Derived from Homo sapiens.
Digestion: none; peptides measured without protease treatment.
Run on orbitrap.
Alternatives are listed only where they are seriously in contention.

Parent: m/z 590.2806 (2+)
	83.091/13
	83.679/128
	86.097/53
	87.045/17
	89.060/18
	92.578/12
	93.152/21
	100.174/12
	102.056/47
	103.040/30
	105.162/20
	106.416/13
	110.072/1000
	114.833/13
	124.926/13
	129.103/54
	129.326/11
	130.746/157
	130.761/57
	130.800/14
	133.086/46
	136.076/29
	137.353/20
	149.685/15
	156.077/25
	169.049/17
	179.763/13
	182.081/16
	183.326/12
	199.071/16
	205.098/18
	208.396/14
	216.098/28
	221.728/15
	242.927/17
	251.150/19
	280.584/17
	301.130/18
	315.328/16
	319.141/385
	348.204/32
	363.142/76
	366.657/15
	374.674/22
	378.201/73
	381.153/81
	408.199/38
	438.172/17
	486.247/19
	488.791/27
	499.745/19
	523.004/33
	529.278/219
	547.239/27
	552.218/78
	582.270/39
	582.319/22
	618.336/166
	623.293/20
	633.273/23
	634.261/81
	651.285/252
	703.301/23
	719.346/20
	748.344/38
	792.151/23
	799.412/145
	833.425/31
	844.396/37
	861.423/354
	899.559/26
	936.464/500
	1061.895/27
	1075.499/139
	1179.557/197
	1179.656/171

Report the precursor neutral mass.
Result 1178.547 Da; calc: (m/z − 1.00728) × 2.

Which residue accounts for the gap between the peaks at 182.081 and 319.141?
The separation is 137.060, consistent with histidine (H) at residue mass 137.059.

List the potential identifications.
NEHGNVPLHY
ID confidence: very high, 99%

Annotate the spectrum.
86.10 is L/I immonium, 102.06 is E immonium, 110.07 is H immonium, 136.08 is Y immonium, 182.08 is y1, 216.10 is a2, 251.15 is internal-LH, 301.13 is y2-H2O, 319.14 is y2, 348.20 is internal-PLH, 363.14 is b3-H2O, 374.67 is b7^2, 381.15 is b3, 408.20 is internal-HGNV, 438.17 is b4, 499.75 is b9^2, 529.28 is y4, 552.22 is b5, 623.29 is a6, 633.27 is b6-H2O, 634.26 is b6-NH3, 651.29 is b6, 748.34 is b7, 799.41 is y7, 833.43 is a8, 844.40 is b8-NH3, 861.42 is b8, 936.46 is y8, 1179.56 is parent

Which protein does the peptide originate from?
Scaffold protein ILK (ILK, Q13418), residues 97 to 106.

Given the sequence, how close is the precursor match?
Compared with the calculated m/z (590.2807), the error amounts to -0.2 ppm.

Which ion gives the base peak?
The ion observed at m/z 110.072 is H immonium. It represents the immonium ion of histidine.

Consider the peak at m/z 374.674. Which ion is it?
For m/z 374.674, the assignment is b7^2: the first 7 residues (NEHGNVP), charge 2+.